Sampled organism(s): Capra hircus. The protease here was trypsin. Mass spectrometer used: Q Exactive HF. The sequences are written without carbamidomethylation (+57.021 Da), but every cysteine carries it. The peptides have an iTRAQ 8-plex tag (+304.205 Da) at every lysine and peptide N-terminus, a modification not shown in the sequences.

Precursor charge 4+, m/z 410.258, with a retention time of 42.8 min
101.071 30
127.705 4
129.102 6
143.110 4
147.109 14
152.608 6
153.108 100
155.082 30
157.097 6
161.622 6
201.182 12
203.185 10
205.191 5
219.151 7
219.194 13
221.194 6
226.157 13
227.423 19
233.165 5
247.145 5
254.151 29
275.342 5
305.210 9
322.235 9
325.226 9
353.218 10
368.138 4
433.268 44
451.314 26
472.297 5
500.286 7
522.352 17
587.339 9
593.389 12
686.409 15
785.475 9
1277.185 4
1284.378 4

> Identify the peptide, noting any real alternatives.
1. QPGVVFIAAK [very high, 99%]

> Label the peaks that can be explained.
y(1): 451.314
y(1)++: 226.157
y(2): 522.352
y(3): 593.389
b(1): 433.268
b(3): 587.339
b(4): 686.409
b(5): 785.475
PGVV internal: 353.218
PGVVF internal: 500.286
imm. Q: 101.071
intact tag: 305.210